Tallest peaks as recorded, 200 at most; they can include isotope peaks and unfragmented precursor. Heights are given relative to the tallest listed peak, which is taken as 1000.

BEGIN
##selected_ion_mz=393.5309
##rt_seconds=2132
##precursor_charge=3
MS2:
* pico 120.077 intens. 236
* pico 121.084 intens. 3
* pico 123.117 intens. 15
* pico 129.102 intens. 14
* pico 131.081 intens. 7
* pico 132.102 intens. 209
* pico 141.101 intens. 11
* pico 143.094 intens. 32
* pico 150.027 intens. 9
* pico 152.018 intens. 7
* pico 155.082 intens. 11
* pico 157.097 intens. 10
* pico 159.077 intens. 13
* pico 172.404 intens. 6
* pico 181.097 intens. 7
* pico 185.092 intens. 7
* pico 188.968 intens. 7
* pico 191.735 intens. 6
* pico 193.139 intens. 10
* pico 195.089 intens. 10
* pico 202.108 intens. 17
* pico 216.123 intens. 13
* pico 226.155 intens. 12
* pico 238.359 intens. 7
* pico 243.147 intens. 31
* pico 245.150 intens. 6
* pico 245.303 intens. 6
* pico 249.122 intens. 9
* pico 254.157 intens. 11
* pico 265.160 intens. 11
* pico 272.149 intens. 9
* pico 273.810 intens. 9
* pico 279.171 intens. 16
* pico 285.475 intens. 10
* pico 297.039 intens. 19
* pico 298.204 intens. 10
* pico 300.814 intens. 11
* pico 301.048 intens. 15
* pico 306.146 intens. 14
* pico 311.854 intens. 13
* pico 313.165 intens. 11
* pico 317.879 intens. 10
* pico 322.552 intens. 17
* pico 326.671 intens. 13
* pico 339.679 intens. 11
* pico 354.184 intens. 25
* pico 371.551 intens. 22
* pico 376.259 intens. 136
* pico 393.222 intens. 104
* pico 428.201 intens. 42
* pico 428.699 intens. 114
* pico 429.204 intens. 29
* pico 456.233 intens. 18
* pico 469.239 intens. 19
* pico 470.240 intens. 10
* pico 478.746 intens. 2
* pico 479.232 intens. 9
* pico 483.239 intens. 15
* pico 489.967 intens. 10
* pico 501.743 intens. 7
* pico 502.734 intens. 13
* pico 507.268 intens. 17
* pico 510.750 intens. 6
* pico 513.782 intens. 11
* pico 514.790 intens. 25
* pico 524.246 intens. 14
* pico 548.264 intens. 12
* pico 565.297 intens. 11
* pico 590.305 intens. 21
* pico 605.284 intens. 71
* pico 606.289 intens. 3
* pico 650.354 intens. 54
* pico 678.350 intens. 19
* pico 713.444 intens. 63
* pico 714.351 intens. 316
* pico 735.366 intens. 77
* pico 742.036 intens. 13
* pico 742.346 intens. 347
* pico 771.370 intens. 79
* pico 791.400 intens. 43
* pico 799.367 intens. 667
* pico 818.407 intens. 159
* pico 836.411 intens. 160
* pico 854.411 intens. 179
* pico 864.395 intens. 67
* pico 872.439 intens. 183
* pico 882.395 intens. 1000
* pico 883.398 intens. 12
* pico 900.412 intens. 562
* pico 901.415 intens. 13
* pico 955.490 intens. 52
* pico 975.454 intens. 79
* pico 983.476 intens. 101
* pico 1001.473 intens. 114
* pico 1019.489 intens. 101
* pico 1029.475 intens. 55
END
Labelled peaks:
m/z 132.10: y(1) +L
m/z 279.17: y(2) +F
m/z 548.26: b(4)
m/z 605.28: b(5) +G
m/z 742.35: b(6) +H
m/z 799.37: b(7) +G
m/z 900.41: b(8) +T
m/z 524.25: b(9)++ +F
m/z 507.27: y(9)-H2O++
m/z 181.10: b(2)-CH4SO
m/z 678.35: b(6)-CH4SO
m/z 735.37: b(7)-CH4SO
m/z 836.41: b(8)-CH4SO
m/z 882.40: b(8)-H2O
m/z 1029.48: b(9)-H2O
m/z 714.35: a(6)
m/z 771.37: a(7)
m/z 131.08: internal GT-CO
m/z 159.08: internal GT
m/z 195.09: internal GH
m/z 249.12: internal TF
m/z 306.15: internal GTF
m/z 606.29: b(5) M+1
m/z 883.40: b(8)-H2O M+1
m/z 901.42: b(8) M+1
Top hit: M[+15.9949]PRFGHGTFL, probability 99%
Elemental formula: C54H79N15O13S
Precursor error: +0.5 ppm
Matched intensity: 60%
From protein: Haloacid dehalogenase-like hydrolase domain-containing 5 (HDHD5, Q9BXW7)
Residues the ladder does not order: M1-F4

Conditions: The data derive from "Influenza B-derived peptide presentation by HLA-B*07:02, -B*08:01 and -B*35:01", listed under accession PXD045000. Derived from Homo sapiens. Sample conditions: strain: C1R.B*07:02; material: B-lymphoblastoid cells; genotype: transfected with HLA-B*07:02; treatment: uninfected; extract: HLA class I peptides immunopurified with W6/32 antibody; fraction: pool 5. Measurement was carried out with no protease digestion. Instrument = Q Exactive.